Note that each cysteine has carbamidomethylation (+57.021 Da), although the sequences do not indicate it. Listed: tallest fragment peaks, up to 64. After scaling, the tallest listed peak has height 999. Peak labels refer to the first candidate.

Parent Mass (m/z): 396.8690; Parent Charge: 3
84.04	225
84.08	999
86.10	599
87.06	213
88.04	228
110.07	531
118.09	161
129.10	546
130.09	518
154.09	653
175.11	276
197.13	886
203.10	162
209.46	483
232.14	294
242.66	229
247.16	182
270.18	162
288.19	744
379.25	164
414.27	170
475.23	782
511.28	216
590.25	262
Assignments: 84.08 (immonium K-NH3); 475.23 (y4); 86.10 (immonium L/I); 232.14 (y2); 590.25 (y5); 88.04 (immonium D); 84.04 (immonium E-H2O); 511.28 (b5-NH3); 87.06 (immonium N); 414.27 (b4)
Interpretation: KTLANADNEGR, highly likely
Mods: none
Error: -3.6 ppm
Bond coverage: 4 of 10
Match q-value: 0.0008
Species: Amycolatopsis mediterranei
Measured neutral mass: 1187.585 Da

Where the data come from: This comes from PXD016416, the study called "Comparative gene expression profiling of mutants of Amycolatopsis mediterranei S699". The material is from Amycolatopsis mediterranei S699. Conditions of this sample: material: cells. The peptides result from digestion with trypsin. The measurements were made on Q Exactive.